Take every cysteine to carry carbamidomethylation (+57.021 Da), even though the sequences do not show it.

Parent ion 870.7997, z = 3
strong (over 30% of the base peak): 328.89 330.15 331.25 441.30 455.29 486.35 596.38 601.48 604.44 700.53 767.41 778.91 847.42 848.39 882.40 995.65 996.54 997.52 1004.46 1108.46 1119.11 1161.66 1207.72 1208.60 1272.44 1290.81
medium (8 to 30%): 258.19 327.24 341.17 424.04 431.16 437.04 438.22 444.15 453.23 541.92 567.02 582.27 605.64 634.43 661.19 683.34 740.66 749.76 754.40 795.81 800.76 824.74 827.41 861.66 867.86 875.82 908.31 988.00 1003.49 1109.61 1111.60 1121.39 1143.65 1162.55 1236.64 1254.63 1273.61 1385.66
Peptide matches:
1. LPWAELGIDIVIEGTGVFVDGPGAGK	90%
Modified residues: none
Molecular formula: C121H188N28O36
Bond coverage: 11 of 25
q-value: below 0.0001
Precursor neutral mass: 2609.377 Da
Order taken from the database: L1-G7, I8-D9, I10-V11, G16-V17, G21-K26
Explained peaks: y3-NH3 258.19 | y6 486.35 | y7 601.48 | b12++ 661.19 | y8-NH3 683.34 | y8 700.53 | b14++ 754.40 | b7 767.41 | y9 847.42 | y9 isotope 848.39 | b17++ 882.40 | b9 995.65 | b9 isotope 996.54 | y11 1003.49 | y13 1161.66 | y13 isotope 1162.55 | b11 1207.72 | b11 isotope 1208.60 | y14 1290.81

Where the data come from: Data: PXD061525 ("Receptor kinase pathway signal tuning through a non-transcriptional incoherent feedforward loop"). Taxonomy: Arabidopsis thaliana. Anti-GFP immunoprecipitation of MAKR5-GFP, SDS-PAGE, in-gel trypsin digestion (5 lane slices for shotgun, or MAKR5 band for phospho analysis); nano-LC C18 on an Orbitrap Fusion, DDA top speed, HCD, ion-trap MS2. The sample: treatment: CLE45 peptide; material: roots; dose: 20 nM; time: 3 h treatment; extract: anti-GFP immunoprecipitate, gel lane 15-250 kDa. Proteins were cut into peptides with trypsin. Spectra were acquired on Orbitrap Fusion. Expect fragment mass errors of up to 0.5 m/z.